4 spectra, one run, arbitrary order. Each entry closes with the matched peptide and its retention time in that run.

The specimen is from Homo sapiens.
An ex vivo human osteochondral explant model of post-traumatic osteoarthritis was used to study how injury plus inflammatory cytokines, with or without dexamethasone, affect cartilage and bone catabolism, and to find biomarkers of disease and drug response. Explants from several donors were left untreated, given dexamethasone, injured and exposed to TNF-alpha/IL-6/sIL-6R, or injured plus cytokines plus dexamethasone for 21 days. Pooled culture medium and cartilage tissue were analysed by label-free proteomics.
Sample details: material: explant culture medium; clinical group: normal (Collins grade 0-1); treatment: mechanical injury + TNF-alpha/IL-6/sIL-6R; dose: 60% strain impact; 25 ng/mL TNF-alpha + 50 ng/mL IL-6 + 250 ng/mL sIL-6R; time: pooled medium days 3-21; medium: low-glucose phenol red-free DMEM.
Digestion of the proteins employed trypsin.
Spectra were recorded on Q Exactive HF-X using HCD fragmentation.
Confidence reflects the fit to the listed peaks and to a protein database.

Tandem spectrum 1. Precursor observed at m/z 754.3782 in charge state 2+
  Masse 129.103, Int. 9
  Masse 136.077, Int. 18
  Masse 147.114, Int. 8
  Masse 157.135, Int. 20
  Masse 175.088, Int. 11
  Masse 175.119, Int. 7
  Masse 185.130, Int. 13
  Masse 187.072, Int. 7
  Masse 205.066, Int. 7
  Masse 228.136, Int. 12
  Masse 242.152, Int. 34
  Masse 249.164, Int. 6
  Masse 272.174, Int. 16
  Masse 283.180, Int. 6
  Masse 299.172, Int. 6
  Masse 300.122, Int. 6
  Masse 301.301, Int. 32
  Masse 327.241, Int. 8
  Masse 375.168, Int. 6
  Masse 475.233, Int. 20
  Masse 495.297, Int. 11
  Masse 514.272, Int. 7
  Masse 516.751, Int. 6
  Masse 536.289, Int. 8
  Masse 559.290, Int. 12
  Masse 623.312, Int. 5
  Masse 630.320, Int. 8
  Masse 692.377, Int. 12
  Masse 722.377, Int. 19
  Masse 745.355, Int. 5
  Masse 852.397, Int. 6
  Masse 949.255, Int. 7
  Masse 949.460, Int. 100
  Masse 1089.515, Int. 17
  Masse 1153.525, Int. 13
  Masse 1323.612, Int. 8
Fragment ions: 136.077 is Y immonium; 157.135 is a2; 175.119 is y1; 185.130 is b2; 205.066 is internal-GM(ox); 228.136 is internal-GLG; 242.152 is b3; 272.174 is y2; 475.233 is y8 2+; 495.297 is b6-CH4SO; 536.289 is y4; 559.290 is b6; 692.377 is y6; 722.377 is prec-CH4SO 2+; 745.355 is prec-H2O 2+; 852.397 is y7; 949.460 is y8; 1089.515 is y10-CH4SO; 1153.525 is y10; 1323.612 is y12
Suggested sequence: ALGLGM(ox)PC(cam)GVYTPR (prob. 99%)
Recorded at 29.7 min

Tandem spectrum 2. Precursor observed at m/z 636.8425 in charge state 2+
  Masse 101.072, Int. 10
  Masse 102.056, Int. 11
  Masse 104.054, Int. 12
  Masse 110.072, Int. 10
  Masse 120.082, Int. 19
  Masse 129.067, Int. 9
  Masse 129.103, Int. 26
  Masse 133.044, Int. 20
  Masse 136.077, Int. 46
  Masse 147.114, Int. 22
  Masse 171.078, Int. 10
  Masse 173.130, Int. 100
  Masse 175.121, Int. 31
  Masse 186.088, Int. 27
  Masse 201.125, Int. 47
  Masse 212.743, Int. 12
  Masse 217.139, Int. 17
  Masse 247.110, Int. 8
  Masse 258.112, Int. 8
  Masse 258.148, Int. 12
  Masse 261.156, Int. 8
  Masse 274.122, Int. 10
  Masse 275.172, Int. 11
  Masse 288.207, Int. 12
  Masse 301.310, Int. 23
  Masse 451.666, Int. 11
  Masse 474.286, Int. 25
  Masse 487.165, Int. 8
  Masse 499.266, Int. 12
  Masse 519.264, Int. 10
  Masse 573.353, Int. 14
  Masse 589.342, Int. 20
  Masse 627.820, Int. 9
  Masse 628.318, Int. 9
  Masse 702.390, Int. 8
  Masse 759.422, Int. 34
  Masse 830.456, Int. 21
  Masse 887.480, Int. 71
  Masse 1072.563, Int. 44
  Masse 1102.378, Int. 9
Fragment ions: 101.072 is Q immonium; 102.056 is E immonium; 129.067 is internal-GA; 173.130 is a2; 175.121 is y1; 186.088 is internal-GQ; 201.125 is b2; 258.112 is internal-AGE; 258.148 is b3; 288.207 is y2; 474.286 is y3; 499.266 is y9-H2O 2+; 573.353 is y4; 702.390 is y5; 759.422 is y6; 830.456 is y7; 887.480 is y8; 1072.563 is y10
Suggested sequence: SLGQGAGEVWLR (prob. 99%)
Recorded at 31.3 min

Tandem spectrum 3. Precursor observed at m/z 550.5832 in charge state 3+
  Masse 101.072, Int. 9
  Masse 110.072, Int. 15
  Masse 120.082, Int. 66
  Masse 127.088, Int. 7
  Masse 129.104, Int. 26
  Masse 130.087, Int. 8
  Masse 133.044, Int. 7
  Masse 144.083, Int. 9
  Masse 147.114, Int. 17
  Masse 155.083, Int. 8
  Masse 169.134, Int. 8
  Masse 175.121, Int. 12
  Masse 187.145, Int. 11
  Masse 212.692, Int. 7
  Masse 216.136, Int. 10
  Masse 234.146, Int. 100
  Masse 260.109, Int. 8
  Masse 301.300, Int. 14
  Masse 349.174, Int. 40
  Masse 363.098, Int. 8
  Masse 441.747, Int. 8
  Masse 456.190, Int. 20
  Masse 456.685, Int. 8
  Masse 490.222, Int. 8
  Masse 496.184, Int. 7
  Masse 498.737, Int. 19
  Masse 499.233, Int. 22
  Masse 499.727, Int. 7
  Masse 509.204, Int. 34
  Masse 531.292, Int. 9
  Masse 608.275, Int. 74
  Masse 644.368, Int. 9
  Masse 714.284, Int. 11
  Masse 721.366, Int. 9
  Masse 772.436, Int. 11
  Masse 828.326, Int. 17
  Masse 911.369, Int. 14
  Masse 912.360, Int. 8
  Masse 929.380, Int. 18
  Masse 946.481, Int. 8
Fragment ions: 110.072 is H immonium; 120.082 is F immonium; 129.104 is y1-H2O; 130.087 is y1-NH3; 133.044 is C(cam) immonium; 147.114 is y1; 216.136 is y2-H2O; 234.146 is y2; 260.109 is internal-VC(cam); 349.174 is y3; 363.098 is internal-C(cam)N(deam)S; 456.190 is b9-H2O 2+; 456.685 is b9-NH3 2+; 509.204 is y4; 608.275 is y5; 714.284 is b7; 721.366 is y6; 828.326 is b8; 911.369 is b9-H2O; 912.360 is b9-NH3; 929.380 is b9
Suggested sequence: FN(deam)AHGDANTIVC(cam)N(deam)SK (prob. 85%) or FNAHGDAN(deam)TIVC(cam)N(deam)SK (prob. 5%)
These differ only in where the modification sits.
Recorded at 19.1 min

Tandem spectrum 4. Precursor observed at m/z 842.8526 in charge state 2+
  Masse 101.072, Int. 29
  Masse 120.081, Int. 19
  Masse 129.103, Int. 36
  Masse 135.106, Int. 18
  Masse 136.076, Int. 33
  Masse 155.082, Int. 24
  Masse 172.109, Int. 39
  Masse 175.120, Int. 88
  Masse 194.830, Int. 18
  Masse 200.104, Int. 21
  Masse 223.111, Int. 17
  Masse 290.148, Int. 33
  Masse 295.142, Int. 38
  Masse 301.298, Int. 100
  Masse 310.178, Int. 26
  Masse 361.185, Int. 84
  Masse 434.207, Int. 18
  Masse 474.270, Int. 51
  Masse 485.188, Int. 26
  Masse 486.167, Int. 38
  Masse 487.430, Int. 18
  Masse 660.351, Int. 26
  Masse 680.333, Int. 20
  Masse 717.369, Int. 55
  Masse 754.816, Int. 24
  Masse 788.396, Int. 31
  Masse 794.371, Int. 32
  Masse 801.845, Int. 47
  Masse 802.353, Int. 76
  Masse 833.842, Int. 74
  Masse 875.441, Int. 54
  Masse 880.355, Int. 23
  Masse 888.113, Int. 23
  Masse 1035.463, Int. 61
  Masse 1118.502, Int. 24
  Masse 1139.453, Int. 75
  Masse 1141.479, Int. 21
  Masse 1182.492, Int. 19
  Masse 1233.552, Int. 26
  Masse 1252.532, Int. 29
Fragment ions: 101.072 is a1; 172.109 is a2; 175.120 is y1; 200.104 is b2; 290.148 is y2; 361.185 is y3; 474.270 is y4; 485.188 is b5-H2O; 486.167 is b5-NH3; 660.351 is y5; 717.369 is y6; 788.396 is y7; 833.842 is prec-H2O 2+; 875.441 is y8; 1035.463 is y9; 1182.492 is y10
Suggested sequence: QAGMDM(ox)C(cam)SAGWLADR (prob. 99%)
Recorded at 29.3 min